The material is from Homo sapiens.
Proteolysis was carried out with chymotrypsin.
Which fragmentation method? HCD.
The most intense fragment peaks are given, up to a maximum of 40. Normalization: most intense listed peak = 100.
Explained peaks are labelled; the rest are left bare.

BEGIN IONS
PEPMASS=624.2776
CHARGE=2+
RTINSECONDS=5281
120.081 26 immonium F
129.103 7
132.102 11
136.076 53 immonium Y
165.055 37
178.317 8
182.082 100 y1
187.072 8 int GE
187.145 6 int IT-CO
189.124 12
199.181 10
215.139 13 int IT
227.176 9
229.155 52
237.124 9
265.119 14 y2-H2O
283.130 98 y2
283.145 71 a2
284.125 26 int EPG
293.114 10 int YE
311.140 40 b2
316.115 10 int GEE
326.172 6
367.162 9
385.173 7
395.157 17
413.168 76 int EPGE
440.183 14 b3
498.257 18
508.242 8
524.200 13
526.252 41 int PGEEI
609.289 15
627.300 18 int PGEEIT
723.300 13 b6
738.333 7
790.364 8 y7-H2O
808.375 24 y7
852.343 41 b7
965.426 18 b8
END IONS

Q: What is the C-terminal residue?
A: Y = tyrosine.

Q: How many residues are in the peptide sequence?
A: 10 residues.

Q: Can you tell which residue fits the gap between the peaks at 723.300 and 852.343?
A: The interval measures 129.043 and matches glutamate (E), residue mass 129.043.

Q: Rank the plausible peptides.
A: FYEPGEEITY (prob. 99%)

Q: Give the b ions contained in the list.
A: b2, b3, b6, b7 and b8.

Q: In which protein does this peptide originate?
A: Beta-2-glycoprotein 1 (APOH, P02749), residues 40 to 49.

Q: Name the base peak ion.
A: The peak at m/z 182.082 comes from y1, that is, the last residue (Y), charge 1+.

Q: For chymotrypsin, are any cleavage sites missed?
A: The number of missed sites is 2: after F1 and Y2.